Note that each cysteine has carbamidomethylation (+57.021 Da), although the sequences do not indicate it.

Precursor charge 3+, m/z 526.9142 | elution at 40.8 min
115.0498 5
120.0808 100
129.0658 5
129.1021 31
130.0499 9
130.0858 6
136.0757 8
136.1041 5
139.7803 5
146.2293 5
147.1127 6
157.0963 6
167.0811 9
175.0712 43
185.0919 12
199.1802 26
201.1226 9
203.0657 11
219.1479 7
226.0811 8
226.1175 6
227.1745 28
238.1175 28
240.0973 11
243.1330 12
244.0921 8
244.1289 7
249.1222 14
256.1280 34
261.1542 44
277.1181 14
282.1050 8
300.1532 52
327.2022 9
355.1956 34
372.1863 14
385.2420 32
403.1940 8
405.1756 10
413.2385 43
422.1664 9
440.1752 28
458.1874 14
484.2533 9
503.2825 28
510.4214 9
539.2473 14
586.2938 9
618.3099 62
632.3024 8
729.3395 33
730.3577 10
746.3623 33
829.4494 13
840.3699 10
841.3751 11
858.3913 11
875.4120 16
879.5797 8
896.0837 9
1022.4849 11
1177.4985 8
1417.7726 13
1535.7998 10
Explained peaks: 147.1127 (y1+), 261.1542 (y2+), 503.2825 (y4+), 618.3099 (y5+), 746.3623 (y6+), 875.4120 (y7+), 1022.4849 (y8+), 203.0657 (b2+), 458.1874 (b5+), 129.1021 (y1-H2O+), 130.0858 (y1-NH3+), 244.1289 (y2-NH3+), 372.1863 (y3-H2O+), 729.3395 (y6-NH3+), 858.3913 (y7-NH3+), 282.1050 (b3-H2O+), 440.1752 (b5-H2O+), 539.2473 (b6-H2O+), 175.0712 (a2+), 157.0963 (int SP-CO), 167.0811 (int SP-H2O), 185.0919 (int SP), 238.1175 (int PSA-H2O), 243.1330 (int LE), 244.0921 (int QD), 249.1222 (int FE-CO), 256.1280 (int PSA), 277.1181 (int FE), 355.1956 (int PSAV), 405.1756 (int FEQ), 120.0808 (immonium F)
Proposed sequence: DSPSAVFEQDLENK
Confidence: 99%
Share of listed intensity explained: 63%; Observed mass: 1577.721 Da; Residues the ladder does not order: D1-S2, P3-A5, L11-E12

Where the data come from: The sample under study is from Homo sapiens. Proteolytic enzyme: trypsin. Precursors were fragmented using HCD.